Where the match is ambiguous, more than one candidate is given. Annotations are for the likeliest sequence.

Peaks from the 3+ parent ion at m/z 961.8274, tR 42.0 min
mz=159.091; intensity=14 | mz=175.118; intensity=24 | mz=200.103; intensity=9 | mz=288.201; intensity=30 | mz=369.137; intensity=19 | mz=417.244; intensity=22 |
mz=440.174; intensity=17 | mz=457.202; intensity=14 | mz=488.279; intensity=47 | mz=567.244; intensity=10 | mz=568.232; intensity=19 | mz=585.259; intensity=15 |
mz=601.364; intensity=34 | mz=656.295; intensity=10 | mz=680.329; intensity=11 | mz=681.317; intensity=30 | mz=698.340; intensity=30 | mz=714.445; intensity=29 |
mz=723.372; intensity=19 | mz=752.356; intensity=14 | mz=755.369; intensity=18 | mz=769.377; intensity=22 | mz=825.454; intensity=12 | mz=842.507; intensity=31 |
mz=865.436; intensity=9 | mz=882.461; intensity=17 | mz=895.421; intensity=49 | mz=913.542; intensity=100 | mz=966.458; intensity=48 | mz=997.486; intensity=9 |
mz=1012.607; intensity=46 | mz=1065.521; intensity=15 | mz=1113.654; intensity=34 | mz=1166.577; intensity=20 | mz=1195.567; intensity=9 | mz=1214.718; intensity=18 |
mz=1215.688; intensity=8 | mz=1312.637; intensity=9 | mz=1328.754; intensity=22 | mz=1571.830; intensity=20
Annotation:
mz,ion
175.118,y1 +R
288.201,y2 +L
417.244,y3 +E
488.279,y4 +A
601.364,y5 +L
714.445,y6 +L
842.507,y7 +Q
913.542,y8 +A
1012.607,y9 +V
1113.654,y10 +T
1214.718,y11 +T
1328.754,y12 +N
1571.830,y15 +GGE
457.202,b4
585.259,b5 +Q
698.340,b6 +I
769.377,b7 +A
882.461,b8 +L
997.486,b9 +D
1312.637,b12 +SEV
369.137,b3-NH3
440.174,b4-NH3
567.244,b5-H2O
568.232,b5-NH3
680.329,b6-H2O
681.317,b6-NH3
752.356,b7-NH3
865.436,b8-NH3
1195.567,b11-H2O
200.103,int. QA
Candidate sequences:
1. QEQAQIALDSEVGGENTTVAQLLAELR: 99%
Modifications: none | Error: -0.6 ppm | Bond coverage: 19 of 26 | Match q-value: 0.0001 | Taxon: Vibrio cholerae | Neutral mass: 2882.460 Da | Residues whose order the peaks leave open: Q1-A4, S10-V12, G13-E15

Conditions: This sample is of Vibrio cholerae O1 biovar El Tor str. N16961 origin. Proteins were digested with trypsin. Data were collected with HCD fragmentation on Q Exactive Plus.